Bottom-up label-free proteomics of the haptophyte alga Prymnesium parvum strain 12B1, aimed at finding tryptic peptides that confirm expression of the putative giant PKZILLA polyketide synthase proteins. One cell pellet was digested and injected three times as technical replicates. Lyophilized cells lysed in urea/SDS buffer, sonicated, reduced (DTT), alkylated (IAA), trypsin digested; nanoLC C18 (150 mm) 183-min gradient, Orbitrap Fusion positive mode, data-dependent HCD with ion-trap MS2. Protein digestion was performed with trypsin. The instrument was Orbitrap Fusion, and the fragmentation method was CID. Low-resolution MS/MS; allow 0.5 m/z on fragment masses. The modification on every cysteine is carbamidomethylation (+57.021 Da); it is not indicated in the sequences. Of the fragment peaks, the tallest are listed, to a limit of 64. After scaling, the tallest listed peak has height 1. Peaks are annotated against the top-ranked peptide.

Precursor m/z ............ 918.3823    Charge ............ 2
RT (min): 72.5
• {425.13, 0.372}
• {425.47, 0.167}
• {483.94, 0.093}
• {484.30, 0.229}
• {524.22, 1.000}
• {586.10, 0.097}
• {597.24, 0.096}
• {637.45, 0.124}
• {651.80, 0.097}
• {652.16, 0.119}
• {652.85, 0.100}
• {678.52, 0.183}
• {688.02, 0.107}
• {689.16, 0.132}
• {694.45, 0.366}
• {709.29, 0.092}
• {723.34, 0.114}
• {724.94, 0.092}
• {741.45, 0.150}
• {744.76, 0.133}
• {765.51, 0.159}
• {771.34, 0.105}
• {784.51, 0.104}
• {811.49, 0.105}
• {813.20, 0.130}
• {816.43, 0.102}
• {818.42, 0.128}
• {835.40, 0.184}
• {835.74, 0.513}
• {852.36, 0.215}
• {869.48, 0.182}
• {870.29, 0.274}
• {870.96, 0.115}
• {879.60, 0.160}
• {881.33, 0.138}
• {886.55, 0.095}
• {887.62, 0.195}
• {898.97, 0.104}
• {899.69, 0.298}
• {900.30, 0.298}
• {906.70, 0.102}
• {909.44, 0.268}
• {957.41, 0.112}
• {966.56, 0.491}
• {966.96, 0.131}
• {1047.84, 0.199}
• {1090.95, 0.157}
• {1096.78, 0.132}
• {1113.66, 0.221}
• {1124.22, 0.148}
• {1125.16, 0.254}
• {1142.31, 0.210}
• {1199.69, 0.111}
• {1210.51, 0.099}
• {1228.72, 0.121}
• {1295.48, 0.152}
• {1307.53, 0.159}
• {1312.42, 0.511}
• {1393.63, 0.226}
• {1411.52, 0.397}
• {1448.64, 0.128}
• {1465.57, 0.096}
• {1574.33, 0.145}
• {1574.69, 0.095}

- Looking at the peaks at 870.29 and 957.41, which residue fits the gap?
  A gap of 87.12 fits serine (S), residue mass 87.03.

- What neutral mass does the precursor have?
  1834.750 Da; that is (m/z − 1.00728) times 2.

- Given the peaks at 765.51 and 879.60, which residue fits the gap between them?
  For a gap of 114.09, the match is asparagine (N), with residue mass 114.04.

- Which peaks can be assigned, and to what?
  y3 +YSR	425.13
y4 +V	524.22
y5 +I	637.45
y6 +G	694.45
y7 +A	765.51
y8 +N	879.60
y9 +S	966.56
y9²⁺	483.94
y10 +F	1113.66
y11 +D	1228.72
b6	723.34
b7 +F	870.29
b8 +S	957.41
b10 +NA	1142.31
b12 +GI	1312.42
b13 +V	1411.52
b14 +Y	1574.69
b7-H2O	852.36
b12-NH3	1295.48
b13-H2O	1393.63
parent-H2O²⁺	909.44

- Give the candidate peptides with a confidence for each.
  GCCTEDFSNAGIVYSR (confidence 0.99)

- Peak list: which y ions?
  y3, y4, y5, y6, y7, y8, y9, y10 and y11.

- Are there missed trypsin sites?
  No.

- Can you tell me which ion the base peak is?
  The ion y4 gives the peak at m/z 524.22; it corresponds to the last 4 residues (VYSR), charge 1+.

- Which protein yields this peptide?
  Selenoprotein F (AB1Y20_023693, A0AB34JGZ4), residues 56 to 71.